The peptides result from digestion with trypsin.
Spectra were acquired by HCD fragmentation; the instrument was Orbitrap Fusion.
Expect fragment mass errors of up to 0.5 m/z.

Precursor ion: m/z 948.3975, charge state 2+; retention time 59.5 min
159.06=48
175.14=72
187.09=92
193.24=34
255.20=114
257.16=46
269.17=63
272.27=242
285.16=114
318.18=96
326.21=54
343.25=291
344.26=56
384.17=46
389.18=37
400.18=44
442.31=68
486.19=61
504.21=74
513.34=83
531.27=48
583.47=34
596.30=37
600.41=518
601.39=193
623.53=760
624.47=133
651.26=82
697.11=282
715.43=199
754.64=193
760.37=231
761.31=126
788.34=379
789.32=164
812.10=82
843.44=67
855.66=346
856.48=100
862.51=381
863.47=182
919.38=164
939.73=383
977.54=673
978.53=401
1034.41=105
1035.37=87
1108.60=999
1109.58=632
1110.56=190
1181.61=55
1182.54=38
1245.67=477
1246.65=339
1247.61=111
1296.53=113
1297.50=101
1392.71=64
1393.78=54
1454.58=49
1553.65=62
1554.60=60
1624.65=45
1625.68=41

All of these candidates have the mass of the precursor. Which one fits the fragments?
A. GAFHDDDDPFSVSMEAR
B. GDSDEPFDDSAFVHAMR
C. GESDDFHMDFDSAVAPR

Option: C; peptide: GESDDFHMDFDSAVAPR.

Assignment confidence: firm
Annotation: y1 = 175.14, y2 = 272.27, y3 = 343.25, y4 = 442.31, y5 = 513.34, y6 = 600.41, y7 = 715.43, y8 = 862.51, y9 = 977.54, y10 = 1108.60, y11 = 1245.67, y11++ = 623.53, y12 = 1392.71, y12++ = 697.11, y13++ = 754.64, y14++ = 812.10, y15++ = 855.66, b2 = 187.09, b4 = 389.18, b5 = 504.21, b6 = 651.26, b7 = 788.34, b8 = 919.38, b9 = 1034.41, b10 = 1181.61, b11 = 1296.53, b13 = 1454.58, b14 = 1553.65, b15 = 1624.65, y2-NH3 = 255.20, y3-NH3 = 326.21, y6-NH3 = 583.47, b3-NH3 = 257.16, b5-H2O = 486.19, a2 = 159.06, a7 = 760.37, precursor-H2O++ = 939.73, y6 isotope = 601.39, b7 isotope = 789.32, y8 isotope = 863.47, y9 isotope = 978.53, b9 isotope = 1035.37, y10 isotope = 1109.58, b10 isotope = 1182.54, y11 isotope = 1246.65, b11 isotope = 1297.50, y12 isotope = 1393.78, b14 isotope = 1554.60, b15 isotope = 1625.68